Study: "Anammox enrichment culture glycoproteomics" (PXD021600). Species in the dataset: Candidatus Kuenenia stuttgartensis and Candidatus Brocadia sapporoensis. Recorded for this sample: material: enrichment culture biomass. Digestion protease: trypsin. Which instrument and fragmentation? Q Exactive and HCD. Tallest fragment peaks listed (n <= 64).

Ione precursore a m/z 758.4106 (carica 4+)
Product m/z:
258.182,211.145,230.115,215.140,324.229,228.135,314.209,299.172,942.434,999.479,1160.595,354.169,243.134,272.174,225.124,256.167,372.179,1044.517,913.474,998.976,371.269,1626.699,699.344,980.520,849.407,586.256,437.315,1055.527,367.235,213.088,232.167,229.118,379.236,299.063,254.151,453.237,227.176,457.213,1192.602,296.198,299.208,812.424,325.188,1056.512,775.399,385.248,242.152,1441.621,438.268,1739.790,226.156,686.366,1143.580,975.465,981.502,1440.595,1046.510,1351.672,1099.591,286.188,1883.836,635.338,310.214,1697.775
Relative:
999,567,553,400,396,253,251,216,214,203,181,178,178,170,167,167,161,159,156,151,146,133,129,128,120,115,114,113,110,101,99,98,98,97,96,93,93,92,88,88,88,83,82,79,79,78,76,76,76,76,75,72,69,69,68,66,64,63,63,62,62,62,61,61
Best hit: no peptide assigned
Neutral mass: 3029.613 Da